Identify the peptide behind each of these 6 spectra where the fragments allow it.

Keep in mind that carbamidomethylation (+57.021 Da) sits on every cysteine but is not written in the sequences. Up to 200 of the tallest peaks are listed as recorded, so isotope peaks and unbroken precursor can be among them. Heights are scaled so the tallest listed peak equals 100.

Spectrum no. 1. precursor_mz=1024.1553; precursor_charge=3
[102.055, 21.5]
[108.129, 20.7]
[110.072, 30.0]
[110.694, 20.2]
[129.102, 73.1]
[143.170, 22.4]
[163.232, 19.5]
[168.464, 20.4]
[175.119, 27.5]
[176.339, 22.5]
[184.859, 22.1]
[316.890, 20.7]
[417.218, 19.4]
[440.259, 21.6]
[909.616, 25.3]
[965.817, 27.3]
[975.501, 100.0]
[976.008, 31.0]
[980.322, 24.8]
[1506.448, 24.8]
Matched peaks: none made
Putative peptide: unidentified

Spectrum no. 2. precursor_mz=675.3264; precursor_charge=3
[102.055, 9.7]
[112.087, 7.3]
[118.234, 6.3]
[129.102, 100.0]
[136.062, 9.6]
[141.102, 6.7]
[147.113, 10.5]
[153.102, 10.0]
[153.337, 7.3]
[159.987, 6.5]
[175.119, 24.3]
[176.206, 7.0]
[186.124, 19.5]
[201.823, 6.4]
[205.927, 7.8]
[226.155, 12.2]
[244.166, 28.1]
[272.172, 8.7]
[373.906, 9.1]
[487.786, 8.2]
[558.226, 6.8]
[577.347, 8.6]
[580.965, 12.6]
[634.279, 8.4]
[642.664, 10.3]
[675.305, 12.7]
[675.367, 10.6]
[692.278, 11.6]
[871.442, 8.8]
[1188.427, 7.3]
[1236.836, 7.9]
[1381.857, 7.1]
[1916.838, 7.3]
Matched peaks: none made
Putative peptide: unknown

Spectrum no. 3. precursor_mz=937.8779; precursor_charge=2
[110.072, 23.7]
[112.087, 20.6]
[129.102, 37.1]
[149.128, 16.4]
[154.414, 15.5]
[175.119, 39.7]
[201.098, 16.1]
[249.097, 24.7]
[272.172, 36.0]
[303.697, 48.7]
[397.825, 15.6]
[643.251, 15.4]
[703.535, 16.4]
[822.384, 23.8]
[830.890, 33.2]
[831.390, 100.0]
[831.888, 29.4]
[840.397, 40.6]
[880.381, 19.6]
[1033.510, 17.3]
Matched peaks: none made
Putative peptide: none found

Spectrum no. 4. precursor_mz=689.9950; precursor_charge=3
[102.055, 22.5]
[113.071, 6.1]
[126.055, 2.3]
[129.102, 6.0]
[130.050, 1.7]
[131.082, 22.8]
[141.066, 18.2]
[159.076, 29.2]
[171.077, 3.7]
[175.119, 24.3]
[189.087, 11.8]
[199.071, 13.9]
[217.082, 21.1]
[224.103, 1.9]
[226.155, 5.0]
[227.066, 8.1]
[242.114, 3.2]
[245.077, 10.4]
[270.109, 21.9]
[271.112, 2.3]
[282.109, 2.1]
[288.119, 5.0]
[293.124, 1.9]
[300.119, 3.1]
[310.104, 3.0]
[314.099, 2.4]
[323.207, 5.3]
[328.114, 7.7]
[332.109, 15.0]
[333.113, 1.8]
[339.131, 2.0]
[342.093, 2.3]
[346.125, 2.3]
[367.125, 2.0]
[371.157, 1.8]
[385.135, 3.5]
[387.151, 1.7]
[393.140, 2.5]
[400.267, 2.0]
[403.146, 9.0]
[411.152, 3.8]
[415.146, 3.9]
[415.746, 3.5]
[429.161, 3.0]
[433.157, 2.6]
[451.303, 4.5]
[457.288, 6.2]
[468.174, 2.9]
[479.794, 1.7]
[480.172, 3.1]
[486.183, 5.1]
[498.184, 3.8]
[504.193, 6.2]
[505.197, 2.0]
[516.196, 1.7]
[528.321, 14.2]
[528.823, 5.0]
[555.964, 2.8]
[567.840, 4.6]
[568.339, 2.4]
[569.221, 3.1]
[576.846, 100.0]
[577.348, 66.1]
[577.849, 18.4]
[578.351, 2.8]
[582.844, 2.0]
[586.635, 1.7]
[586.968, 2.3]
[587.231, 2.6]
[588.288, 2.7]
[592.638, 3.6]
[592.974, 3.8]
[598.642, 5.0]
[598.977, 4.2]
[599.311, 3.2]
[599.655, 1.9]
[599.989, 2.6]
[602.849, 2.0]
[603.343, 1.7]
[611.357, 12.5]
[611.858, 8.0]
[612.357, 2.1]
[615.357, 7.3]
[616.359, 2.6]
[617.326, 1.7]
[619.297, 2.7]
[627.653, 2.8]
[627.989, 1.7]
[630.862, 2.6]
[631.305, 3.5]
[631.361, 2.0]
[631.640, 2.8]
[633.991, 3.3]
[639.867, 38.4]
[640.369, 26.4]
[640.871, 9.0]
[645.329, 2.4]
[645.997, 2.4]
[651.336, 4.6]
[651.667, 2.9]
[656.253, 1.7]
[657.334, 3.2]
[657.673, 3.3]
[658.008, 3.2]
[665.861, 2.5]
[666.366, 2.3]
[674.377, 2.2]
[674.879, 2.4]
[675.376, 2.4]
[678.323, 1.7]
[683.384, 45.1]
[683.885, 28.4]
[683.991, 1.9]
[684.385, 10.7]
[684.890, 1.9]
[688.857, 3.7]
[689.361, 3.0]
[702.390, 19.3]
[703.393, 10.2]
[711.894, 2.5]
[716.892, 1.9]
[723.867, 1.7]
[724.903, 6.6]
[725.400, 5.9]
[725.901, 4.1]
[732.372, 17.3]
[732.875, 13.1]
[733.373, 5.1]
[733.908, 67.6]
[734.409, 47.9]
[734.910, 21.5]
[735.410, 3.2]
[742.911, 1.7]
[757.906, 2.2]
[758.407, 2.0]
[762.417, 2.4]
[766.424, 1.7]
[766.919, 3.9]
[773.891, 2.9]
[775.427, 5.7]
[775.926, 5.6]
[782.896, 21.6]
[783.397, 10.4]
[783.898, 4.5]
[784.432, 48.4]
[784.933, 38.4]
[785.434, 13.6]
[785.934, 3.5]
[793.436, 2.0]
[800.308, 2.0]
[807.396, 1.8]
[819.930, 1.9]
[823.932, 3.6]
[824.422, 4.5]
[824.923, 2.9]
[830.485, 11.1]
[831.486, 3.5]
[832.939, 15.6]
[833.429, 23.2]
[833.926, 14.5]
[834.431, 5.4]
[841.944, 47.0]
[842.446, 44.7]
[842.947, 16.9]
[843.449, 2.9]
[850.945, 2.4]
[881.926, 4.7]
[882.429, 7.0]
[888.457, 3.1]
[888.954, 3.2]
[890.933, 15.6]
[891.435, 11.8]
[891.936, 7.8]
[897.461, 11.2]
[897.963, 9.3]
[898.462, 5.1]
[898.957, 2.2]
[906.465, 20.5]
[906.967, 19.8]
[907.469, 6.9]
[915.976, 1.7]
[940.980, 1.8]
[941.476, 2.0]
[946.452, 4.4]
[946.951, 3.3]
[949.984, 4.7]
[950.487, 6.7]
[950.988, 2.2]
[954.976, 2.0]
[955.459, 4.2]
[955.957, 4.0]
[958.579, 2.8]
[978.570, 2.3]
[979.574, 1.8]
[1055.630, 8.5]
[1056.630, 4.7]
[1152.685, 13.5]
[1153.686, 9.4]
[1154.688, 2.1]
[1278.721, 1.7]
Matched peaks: 102.055 immonium E, 131.082 a(2), 141.066 b(2)-H2O, 159.076 b(2), 171.077 internal-TS-H2O, 175.119 y(1), 189.087 internal-TS, 199.071 internal-SE-H2O, 217.082 internal-SE, 226.155 internal-PK, 227.066 internal-ED-H2O, 245.077 internal-ED, 270.109 b(3)-H2O, 271.112 b(3)-H2O isotope, 288.119 b(3), 314.099 internal-SED-H2O, 323.207 internal-PPK, 328.114 internal-EDT-H2O, 332.109 internal-SED, 333.113 internal-SED isotope, 346.125 internal-EDT, 385.135 b(4)-H2O, 400.267 y(3), 403.146 b(4), 415.746 y(8)++, 433.157 internal-SEDT, 451.303 internal-PPKK, 457.288 y(4), 479.794 y(9)++, 486.183 b(5)-H2O, 504.193 b(5), 505.197 b(5) isotope, 528.321 y(5), 567.840 y(11)-H2O++, 568.339 y(11)-H2O++ isotope, 576.846 y(11)++, 577.348 y(11)++ isotope, 577.849 y(11)++ 2nd isotope, 578.351 y(11)++ 3rd isotope, 587.231 b(6)-H2O, 611.357 y(12)-H3PO4++, 611.858 y(12)-H3PO4++ isotope, 612.357 y(12)-H3PO4++ 2nd isotope, 615.357 y(6), 616.359 y(6) isotope, 639.867 y(13)-H3PO4++, 640.369 y(13)-H3PO4++ isotope, 640.871 y(13)-H3PO4++ 2nd isotope, 651.336 y(12)-H2O++, 657.334 prec-H3PO4+++, 657.673 prec-H3PO4+++ isotope, 658.008 prec-H3PO4+++ 2nd isotope, 678.323 b(14)-H3PO4++, 683.384 y(14)-H3PO4++, 683.885 y(14)-H3PO4++ isotope, 683.991 prec-H2O+++, 684.385 y(14)-H3PO4++ 2nd isotope, 684.890 y(14)-H3PO4++ 3rd isotope, 702.390 y(7), 703.393 y(7) isotope, 732.372 y(14)++, 732.875 y(14)++ isotope, 733.373 y(14)++ 2nd isotope, 733.908 y(15)-H3PO4++, 734.409 y(15)-H3PO4++ isotope, 734.910 y(15)-H3PO4++ 2nd isotope, 735.410 y(15)-H3PO4++ 3rd isotope, 773.891 y(15)-H2O++, 782.896 y(15)++, 783.397 y(15)++ isotope, 783.898 y(15)++ 2nd isotope, 784.432 y(16)-H3PO4++, 784.933 y(16)-H3PO4++ isotope, 785.434 y(16)-H3PO4++ 2nd isotope, 785.934 y(16)-H3PO4++ 3rd isotope, 824.422 y(16)-H2O++, 824.923 y(16)-H2O++ isotope, 830.485 y(8), 831.486 y(8) isotope, 841.944 y(17)-H3PO4++, 842.446 y(17)-H3PO4++ isotope, 842.947 y(17)-H3PO4++ 2nd isotope, 843.449 y(17)-H3PO4++ 3rd isotope, 881.926 y(17)-H2O++, 882.429 y(17)-H2O++ isotope, 890.933 y(17)++, 891.435 y(17)++ isotope, 891.936 y(17)++ 2nd isotope, 906.465 y(18)-H3PO4++, 906.967 y(18)-H3PO4++ isotope, 907.469 y(18)-H3PO4++ 2nd isotope, 946.452 y(18)-H2O++, 946.951 y(18)-H2O++ isotope, 949.984 y(19)-H3PO4++, 950.487 y(19)-H3PO4++ isotope, 950.988 y(19)-H3PO4++ 2nd isotope, 955.459 y(18)++, 955.957 y(18)++ isotope, 958.579 y(9), 1055.630 y(10), 1056.630 y(10) isotope, 1152.685 y(11), 1153.686 y(11) isotope, 1154.688 y(11) 2nd isotope, 1278.721 y(13)-H3PO4
Putative peptide: ASEDTTSGS(ph)PPKKSSAGPKR
ID confidence: 99%

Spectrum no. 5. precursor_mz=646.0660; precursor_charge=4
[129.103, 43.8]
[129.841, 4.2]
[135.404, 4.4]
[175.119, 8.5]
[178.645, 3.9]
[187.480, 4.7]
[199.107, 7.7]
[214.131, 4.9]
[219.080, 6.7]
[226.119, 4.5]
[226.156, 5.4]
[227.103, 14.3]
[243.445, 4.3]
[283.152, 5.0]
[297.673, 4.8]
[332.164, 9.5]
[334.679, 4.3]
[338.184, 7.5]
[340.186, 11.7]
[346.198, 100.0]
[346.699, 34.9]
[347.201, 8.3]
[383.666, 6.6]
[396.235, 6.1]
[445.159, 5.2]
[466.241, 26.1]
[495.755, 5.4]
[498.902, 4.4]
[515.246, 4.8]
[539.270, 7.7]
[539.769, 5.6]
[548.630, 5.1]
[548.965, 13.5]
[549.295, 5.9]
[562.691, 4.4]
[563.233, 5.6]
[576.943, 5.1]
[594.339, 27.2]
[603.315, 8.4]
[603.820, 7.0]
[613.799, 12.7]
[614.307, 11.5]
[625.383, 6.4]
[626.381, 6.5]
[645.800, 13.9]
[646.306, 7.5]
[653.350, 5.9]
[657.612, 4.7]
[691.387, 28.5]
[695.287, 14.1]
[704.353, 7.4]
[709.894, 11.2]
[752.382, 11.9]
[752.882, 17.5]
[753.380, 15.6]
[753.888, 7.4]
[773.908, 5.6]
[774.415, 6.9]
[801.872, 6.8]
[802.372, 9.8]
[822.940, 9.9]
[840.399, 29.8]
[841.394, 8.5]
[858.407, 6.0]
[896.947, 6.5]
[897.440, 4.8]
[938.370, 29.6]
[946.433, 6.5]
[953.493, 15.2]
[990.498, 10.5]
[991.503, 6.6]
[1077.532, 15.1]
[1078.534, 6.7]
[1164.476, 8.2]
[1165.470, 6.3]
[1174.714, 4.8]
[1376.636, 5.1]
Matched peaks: 175.119 y(1), 199.107 internal-PE-CO, 214.131 b(2), 226.156 internal-PK, 227.103 internal-PE, 283.152 b(3)-H3PO4, 297.673 y(4)++, 334.679 b(7)-H3PO4++, 338.184 y(2), 340.186 internal-PEI, 346.198 y(5)++, 346.699 y(5)++ isotope, 347.201 y(5)++ 2nd isotope, 383.666 b(7)++, 396.235 b(4)-H3PO4, 466.241 y(3), 495.755 y(8)++, 539.270 y(9)++, 539.769 y(9)++ isotope, 548.630 y(14)+++, 563.233 b(5)-H2O, 594.339 y(4), 603.315 y(10)++, 603.820 y(10)++ isotope, 691.387 y(5), 695.287 b(6), 773.908 y(13)++, 774.415 y(13)++ isotope, 840.399 b(9)-H3PO4, 841.394 b(9)-H3PO4 isotope, 896.947 b(18)-H3PO4++, 897.440 b(18)-H3PO4++ isotope, 938.370 b(9), 990.498 y(8), 991.503 y(8) isotope, 1077.532 y(9), 1078.534 y(9) isotope, 1164.476 b(11), 1165.470 b(11) isotope, 1376.636 b(13)
Putative peptide: RGS(ph)LSNAGDPEIVKSPSDPKQYR
ID confidence: 95%

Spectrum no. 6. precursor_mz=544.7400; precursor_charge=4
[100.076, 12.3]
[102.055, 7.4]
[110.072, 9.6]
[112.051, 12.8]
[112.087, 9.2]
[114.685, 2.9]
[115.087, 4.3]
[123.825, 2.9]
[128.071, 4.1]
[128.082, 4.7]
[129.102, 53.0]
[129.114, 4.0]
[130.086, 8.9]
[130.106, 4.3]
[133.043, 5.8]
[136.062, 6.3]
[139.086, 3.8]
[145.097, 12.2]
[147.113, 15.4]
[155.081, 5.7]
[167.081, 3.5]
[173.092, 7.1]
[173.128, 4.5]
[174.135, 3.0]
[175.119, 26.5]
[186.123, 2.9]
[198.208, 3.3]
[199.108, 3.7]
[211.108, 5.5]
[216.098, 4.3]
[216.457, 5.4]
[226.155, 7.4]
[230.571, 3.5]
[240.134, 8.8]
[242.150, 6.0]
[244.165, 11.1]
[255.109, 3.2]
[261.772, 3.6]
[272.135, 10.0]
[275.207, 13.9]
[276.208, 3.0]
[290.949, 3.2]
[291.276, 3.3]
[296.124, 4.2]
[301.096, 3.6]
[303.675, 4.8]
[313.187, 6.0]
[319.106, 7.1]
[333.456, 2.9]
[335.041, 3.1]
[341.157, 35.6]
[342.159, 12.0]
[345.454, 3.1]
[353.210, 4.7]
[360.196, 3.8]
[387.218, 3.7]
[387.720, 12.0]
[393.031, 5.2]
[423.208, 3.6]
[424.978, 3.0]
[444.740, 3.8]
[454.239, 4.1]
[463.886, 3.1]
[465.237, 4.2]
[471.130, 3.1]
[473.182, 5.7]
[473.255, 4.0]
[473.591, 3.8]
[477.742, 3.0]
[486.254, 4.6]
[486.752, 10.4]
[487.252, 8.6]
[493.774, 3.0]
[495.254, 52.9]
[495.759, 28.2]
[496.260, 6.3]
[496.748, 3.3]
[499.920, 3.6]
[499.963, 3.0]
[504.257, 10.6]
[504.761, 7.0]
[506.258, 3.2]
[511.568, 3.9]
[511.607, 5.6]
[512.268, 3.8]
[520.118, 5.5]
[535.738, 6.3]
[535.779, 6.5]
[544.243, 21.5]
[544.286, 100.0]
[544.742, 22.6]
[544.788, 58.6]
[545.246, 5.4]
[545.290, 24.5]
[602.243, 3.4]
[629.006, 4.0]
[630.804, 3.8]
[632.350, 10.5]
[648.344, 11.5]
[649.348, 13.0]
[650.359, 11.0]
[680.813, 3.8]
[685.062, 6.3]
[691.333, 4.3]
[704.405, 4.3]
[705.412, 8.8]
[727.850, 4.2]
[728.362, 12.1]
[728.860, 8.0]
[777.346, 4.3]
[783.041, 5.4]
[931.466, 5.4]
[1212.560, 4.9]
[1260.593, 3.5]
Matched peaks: none made
Putative peptide: none found

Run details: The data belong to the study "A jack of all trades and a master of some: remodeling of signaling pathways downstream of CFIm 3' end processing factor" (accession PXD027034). Sample from Homo sapiens. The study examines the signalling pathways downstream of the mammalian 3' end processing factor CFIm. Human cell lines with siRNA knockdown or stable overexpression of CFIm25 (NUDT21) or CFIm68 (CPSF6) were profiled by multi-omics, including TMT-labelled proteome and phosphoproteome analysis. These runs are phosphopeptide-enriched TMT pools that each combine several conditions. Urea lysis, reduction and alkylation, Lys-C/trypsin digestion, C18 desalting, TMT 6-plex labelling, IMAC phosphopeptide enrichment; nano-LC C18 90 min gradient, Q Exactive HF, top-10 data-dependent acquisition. The data come from Q Exactive HF.